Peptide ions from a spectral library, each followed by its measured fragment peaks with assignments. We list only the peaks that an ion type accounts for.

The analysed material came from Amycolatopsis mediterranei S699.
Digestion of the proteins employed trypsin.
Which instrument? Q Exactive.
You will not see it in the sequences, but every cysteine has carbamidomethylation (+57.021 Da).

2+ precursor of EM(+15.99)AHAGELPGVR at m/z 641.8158
110.071(36) imm(H)
175.119(26) y1
181.108(8) internal AH-CO
209.103(17) internal AH
213.087(6) b2-CH4SO
259.074(12) b2-H2O
277.084(11) b2
284.123(3) b3-CH4SO
330.111(3) b3-H2O
348.122(7) b3
411.233(13) y4-NH3
421.183(12) b4-CH4SO
428.261(42) y4
457.183(10) a4
467.167(14) b4-H2O
468.255(48) y9^2
485.181(17) b4
492.218(10) b5-CH4SO
503.774(20) y10^2
538.205(8) b5-H2O
541.344(27) y5
556.216(12) b5
609.813(57) p-CH4SO^2
632.807(49) p-H2O^2
670.387(9) y6
678.286(3) b7-CH4SO
727.409(90) y7
742.279(4) b7
798.446(100) y8
837.358(3) b8-H2O
855.358(7) b8
935.504(25) y9
1006.540(18) y10
Chance of being right: 99%

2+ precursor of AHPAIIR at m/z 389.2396
70.066(13) imm(P)
86.097(34) imm(L/I)
110.071(30) imm(H)
158.092(3) y1-NH3
175.119(24) y1
181.108(38) a2
209.103(100) b2
271.176(3) y2-NH3
282.180(8) internal PAI
285.193(2) y5^2
472.321(3) y4
552.355(1) y5-NH3
569.376(39) y5
Chance of being right: 85%

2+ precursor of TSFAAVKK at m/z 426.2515
72.081(15) imm(V)
74.060(100) a1
84.081(30) imm(K-NH3)
120.081(100) imm(F)
129.102(77) y1-H2O
130.086(16) y1-NH3
143.081(23) internal AA
147.113(22) y1
161.092(93) a2
171.076(7) b2-H2O
189.086(56) b2
191.117(7) internal FA-CO
207.112(19) internal SF-CO
219.113(11) internal FA
228.169(13) internal VK
235.107(6) internal SF
242.148(5) internal AAV
257.196(8) y2-H2O
275.207(32) y2
290.149(20) internal FAA
306.144(3) internal SFA
318.144(18) b3-H2O
332.210(14) y6^2
336.154(3) b3
374.273(12) y3
375.726(11) y7^2
377.181(11) internal SFAA
389.216(8) internal FAAV
445.312(27) y4
516.349(60) y5
663.418(65) y6
750.453(14) y7
Chance of being right: 99%

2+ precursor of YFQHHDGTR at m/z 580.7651
84.045(11) imm(Q-NH3)
101.071(46) imm(Q)
110.072(37) imm(H)
120.081(11) imm(F)
136.076(56) imm(Y)
283.145(61) a2
333.186(81) y3
361.672(35) y6^2
416.693(20) y7-H2O^2
417.188(42) y7-NH3^2
448.215(39) y4
499.234(12) y8^2
585.275(100) y5
722.324(79) y6
828.339(13) b6
833.359(14) y7-NH3
850.388(34) y7
Chance of being right: 99%

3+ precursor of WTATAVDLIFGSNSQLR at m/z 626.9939
159.090(10) imm(W)
175.118(17) y1
205.096(5) internal FG
454.736(5) y8^2
503.288(18) y4
531.249(6) b5
630.321(5) b6
704.363(28) y6
727.348(6) b7-H2O
745.345(27) b7
761.384(98) y7
858.435(7) b8
890.451(6) y8-H2O
908.458(100) y8
1021.533(6) y9
Chance of being right: 99%